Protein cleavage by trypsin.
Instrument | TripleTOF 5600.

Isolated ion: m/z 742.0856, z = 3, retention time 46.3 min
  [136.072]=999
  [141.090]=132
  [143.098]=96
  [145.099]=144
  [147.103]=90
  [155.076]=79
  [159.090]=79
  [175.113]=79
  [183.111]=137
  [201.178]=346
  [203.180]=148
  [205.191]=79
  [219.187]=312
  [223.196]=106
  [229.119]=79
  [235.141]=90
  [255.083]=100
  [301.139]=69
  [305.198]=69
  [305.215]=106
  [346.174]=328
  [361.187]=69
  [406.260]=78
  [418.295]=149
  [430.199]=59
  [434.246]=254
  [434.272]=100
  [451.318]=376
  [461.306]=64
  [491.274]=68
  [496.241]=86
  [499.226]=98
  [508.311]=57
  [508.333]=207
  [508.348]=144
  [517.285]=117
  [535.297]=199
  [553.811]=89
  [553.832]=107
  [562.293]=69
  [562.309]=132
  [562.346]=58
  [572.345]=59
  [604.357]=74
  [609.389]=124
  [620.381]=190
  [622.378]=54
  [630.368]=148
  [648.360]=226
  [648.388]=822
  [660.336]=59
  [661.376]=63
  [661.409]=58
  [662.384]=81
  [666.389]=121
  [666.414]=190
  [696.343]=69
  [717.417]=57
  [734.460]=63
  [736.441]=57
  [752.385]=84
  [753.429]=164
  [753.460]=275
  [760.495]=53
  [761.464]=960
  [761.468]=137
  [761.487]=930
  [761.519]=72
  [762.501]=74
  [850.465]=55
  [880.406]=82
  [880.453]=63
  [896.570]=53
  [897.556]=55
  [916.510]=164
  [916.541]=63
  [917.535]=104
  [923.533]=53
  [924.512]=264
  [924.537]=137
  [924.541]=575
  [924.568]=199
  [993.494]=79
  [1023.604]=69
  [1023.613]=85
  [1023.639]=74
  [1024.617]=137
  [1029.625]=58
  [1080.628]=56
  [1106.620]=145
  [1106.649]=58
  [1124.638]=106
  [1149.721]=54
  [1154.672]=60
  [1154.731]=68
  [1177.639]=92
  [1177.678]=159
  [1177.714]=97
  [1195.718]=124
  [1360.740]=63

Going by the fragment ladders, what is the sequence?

Charge 3+ and m/z 742.0856 put the neutral mass of the precursor at 2223.235 Da.

y fragments, read from the C-terminus, starting with one water and one proton (19.018):
y1 451.318: +432.300 = K(+304.21)
y2 508.333: +57.015 = G
y3 609.389: +101.056 = T
y4 666.414: +57.025 = G
y5 753.429: +87.015 = S
y6 916.510: +163.081 = Y
Step from the last y ion to MH+: 1307.73 = a gap, not read here

Here is the b series, read from the N-terminus and starting from a proton (1.007):
b2 535.297: +534.290 = a gap that fits E + T, after taking off the terminal +304.21 (order open)
b3 648.388: +113.091 = L/I
b4 761.468: +113.080 = L/I
b5 924.537: +163.069 = Y
b6 1023.604: +99.067 = V
b7 1124.638: +101.034 = T

The complement of y 916.510 lies 184.10 from b 1124.638: a gap that fits A + L/I, or P + S (order open)

Putting the steps together: <gap 534.290>LLYVT<gap 184.10>YSGTGK[iTRAQ8plex]. This is not a full sequence. L stands for leucine or isoleucine, which have the same mass.

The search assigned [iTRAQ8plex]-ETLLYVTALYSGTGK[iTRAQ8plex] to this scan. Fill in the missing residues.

534.290 Da is [iTRAQ8plex]-ET, whose residues add up to 534.296.
184.10 Da is AL, whose residues add up to 184.121.
Total: 2223.261 Da calculated, 2223.235 Da from the precursor.

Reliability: very high, 99%
Annotation: y1 451.32, y2 508.33, y3 609.39, y3++ 305.20, y4 666.41, y5 753.43, y6 916.51, b2 535.30, b3 648.39, b4 761.47, b5 924.54, b6 1023.60, b7 1124.64, b2-H2O 517.29, b3-H2O 630.37, b7-H2O 1106.65, b8-H2O 1177.68, a1 406.26, a3 620.38, cleaved tag 305.22